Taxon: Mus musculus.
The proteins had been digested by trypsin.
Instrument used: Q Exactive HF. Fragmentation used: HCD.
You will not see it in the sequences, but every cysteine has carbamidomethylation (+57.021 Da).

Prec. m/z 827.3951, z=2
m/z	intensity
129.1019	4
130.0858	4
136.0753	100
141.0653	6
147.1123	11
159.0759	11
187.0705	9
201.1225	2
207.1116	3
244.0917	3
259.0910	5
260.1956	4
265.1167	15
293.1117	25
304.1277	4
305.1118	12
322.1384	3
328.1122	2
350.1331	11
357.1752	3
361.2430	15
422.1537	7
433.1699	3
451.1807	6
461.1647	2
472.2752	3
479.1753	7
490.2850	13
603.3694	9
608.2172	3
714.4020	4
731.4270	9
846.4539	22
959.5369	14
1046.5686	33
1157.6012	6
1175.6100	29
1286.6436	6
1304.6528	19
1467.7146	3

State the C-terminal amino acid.
The residue is lysine (K).

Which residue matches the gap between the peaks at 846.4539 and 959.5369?
The observed gap, 113.0830, agrees with the residue mass of leucine or isoleucine (L/I), 113.0841.

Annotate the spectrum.
129.10 (y1-18), 130.09 (y1-17), 136.08 (imm. Y), 147.11 (y1), 159.08 (a2), 187.07 (b2), 201.12 (int SL), 244.09 (int DQ), 259.09 (int EE), 260.20 (y2), 265.12 (int YE-28), 293.11 (int YE), 322.14 (a3), 350.13 (b3), 357.18 (int LDQ), 361.24 (y3), 422.15 (int YEE), 451.18 (a4), 461.16 (b4-18), 472.28 (y4-18), 479.18 (b4), 490.29 (y4), 603.37 (y5), 608.22 (b5), 714.40 (y6-17), 731.43 (y6), 846.45 (y7), 959.54 (y8), 1046.57 (y9), 1157.60 (y10-18), 1175.61 (y10), 1286.64 (y11-18), 1304.65 (y11), 1467.71 (y12)

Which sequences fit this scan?
N[Deamidated]AYEESLDQLETLK, 98%

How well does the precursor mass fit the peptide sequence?
Calculation gives m/z 827.3963, hence an error of -1.5 ppm.

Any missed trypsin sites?
Zero missed sites.

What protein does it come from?
Myosin-2 (Myh2, G3UW82), residues 1493 to 1506 (shared; other genes: 1).

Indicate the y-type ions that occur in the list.
y1, y2, y3, y4, y5, y6, y7, y8, y9, y10, y11 and y12.